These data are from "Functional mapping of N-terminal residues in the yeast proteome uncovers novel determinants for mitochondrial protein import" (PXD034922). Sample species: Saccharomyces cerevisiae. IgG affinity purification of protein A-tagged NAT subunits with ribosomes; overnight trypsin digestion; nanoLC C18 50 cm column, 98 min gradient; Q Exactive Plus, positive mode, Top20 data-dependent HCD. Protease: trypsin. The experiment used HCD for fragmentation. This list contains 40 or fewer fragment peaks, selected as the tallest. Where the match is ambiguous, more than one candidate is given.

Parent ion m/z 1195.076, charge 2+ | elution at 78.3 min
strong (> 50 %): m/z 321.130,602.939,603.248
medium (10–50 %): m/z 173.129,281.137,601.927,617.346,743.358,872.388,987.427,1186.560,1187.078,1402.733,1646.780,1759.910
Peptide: ENEEKLEDDLESDLLEDIIK (0.90)
Elemental formula: C101H165N23O43 | Calculated mass: 2388.1432 Da | Matched intensity: 38% | Bond coverage: 5 of 19 | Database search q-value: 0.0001 | Neutral mass: 2388.137 Da
Identified fragments:
y(14) 1646.78
y(5) 617.35
b(6) 743.36
precursor-NH3^2+ 1186.56
y(12) 1402.73
y(15) 1759.91
b(7) 872.39
b(8) 987.43